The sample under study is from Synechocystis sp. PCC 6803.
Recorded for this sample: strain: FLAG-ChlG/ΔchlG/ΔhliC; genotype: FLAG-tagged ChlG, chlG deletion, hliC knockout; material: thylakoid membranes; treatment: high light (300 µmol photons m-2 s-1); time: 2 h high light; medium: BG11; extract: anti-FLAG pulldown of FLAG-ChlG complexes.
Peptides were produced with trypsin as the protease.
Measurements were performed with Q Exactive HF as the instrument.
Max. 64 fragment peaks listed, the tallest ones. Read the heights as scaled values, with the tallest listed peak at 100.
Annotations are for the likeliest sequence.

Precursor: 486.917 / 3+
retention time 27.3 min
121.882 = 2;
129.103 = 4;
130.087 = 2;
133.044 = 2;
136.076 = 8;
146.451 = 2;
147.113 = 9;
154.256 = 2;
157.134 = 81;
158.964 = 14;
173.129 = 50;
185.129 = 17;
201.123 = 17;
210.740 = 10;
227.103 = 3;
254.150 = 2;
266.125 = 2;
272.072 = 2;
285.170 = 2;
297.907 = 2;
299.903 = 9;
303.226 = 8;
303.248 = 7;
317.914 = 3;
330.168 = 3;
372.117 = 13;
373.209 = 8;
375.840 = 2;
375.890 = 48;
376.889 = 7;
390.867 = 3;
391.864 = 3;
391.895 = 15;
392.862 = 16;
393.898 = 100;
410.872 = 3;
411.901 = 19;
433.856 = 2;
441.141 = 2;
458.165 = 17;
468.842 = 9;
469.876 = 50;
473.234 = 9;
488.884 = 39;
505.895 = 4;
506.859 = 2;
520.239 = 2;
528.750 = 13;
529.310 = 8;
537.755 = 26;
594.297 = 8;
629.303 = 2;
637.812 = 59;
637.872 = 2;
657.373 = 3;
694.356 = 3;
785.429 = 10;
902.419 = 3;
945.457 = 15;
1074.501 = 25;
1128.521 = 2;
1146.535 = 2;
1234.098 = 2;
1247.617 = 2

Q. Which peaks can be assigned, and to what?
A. 147.113 y1 +K; 373.209 y3 +PE; 529.310 y4 +R; 657.373 y5 +Q; 785.429 y6 +Q; 945.457 y7 +C(cam); 473.234 y7^2+; 1074.501 y8 +E; 537.755 y8^2+; 594.297 y9^2+ +I; 637.812 y10^2+ +S; 694.356 y11^2+ +L; 185.129 b2 +AL; 129.103 y1-18; 130.087 y1-17; 528.750 y8-18^2+; 629.303 y10-17^2+; 254.150 b3-18; 157.134 a2; 330.168 int. SIE; 133.044 C(cam) immonium

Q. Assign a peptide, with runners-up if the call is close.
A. ALSIEC(cam)QQRPEK (confidence 0.99)

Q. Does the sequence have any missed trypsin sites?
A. No.